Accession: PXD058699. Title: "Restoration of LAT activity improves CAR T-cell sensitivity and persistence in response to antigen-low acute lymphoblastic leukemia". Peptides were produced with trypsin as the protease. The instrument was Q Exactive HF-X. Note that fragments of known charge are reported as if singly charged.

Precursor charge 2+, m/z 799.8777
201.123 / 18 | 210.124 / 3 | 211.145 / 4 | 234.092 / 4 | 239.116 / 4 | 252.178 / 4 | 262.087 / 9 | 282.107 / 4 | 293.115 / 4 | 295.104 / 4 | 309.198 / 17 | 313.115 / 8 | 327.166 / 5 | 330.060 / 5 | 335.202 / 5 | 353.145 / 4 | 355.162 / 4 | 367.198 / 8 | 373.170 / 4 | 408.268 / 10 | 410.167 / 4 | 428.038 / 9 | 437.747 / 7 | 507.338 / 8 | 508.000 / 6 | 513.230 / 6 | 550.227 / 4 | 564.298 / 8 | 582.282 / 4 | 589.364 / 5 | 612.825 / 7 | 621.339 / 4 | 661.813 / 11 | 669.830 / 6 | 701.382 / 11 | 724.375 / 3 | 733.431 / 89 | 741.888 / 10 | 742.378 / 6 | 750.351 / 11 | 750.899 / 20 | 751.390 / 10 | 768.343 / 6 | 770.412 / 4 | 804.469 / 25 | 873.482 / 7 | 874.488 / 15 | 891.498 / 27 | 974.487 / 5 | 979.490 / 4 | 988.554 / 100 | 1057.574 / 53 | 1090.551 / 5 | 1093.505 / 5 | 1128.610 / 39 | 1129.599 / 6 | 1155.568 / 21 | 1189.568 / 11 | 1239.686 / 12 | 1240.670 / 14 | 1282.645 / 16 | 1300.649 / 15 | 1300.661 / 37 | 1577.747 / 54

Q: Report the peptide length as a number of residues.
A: A total of 16 residues.

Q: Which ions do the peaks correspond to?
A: {"988.55": "y10", "733.43": "y7", "1057.57": "y11-H3PO4", "1128.61": "y12-H3PO4", "1300.66": "y14-H3PO4", "891.50": "y9", "804.47": "y8", "1155.57": "y11", "750.90": "prec-H3PO4^2+", "201.12": "b2", "309.20": "y3", "408.27": "y4", "507.34": "y5", "873.48": "y9-H2O", "437.75": "y9-NH3^2+", "513.23": "b6-H3PO4", "768.34": "b9-H3PO4", "1093.51": "b12-H3PO4", "373.17": "b4", "355.16": "b4-H2O", "252.18": "y2"}

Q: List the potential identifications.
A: {"SLGDAS[+79.9663]PSAPEVVGAR[+6.0201]": "near certain, 99%"}